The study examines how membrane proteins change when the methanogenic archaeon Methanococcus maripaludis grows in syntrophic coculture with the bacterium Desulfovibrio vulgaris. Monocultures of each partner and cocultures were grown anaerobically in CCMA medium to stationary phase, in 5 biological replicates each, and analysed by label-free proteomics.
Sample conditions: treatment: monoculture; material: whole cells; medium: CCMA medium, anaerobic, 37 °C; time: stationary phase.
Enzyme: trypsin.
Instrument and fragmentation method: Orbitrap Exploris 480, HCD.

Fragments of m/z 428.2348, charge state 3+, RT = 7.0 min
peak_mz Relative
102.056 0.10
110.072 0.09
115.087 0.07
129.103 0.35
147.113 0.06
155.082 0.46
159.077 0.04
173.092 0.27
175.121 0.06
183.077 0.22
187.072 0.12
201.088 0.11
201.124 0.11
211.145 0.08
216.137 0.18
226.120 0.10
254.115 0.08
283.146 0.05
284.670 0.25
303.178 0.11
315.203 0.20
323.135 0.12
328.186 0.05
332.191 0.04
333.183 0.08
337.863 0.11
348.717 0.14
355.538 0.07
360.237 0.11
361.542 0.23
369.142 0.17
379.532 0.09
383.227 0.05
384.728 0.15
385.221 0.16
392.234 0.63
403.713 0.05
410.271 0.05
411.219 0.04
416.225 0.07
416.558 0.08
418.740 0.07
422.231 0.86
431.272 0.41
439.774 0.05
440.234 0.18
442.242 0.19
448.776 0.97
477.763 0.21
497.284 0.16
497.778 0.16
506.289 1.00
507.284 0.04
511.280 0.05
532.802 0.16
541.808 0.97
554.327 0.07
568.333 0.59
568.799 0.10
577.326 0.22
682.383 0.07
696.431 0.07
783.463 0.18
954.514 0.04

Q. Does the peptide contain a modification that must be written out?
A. The answer is no.

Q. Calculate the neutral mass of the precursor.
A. The calculation (m/z − 1.00728) × 3 returns 1281.683 Da.

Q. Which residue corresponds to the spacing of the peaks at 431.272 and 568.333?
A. Gap 137.061: histidine (H), residue mass 137.059.

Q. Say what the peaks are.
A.
102.056,a1
110.072,imm H
129.103,y1-H2O
147.113,y1
159.077,int. AD-CO
173.092,a2
183.077,b2-H2O
187.072,int. AD
201.088,b2
201.124,int. LS
216.137,int. SK
254.115,b3-H2O
284.670,y5 2+
337.863,y9 3+
348.717,y6 2+
360.237,y3
361.542,y10 3+
369.142,b4-H2O
383.227,y7-H2O 2+
385.221,y11 3+
392.234,y7 2+
422.231,p-H2O 3+
431.272,y4
439.774,y8-H2O 2+
448.776,y8 2+
497.284,y9-H2O 2+
497.778,y9-NH3 2+
506.289,y9 2+
532.802,y10-H2O 2+
541.808,y10 2+
568.333,y5
568.799,b11 2+
577.326,y11 2+
696.431,y6
783.463,y7

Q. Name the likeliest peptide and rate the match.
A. EAADLSKHAGRK
Conf.: 0.99
Also possible: none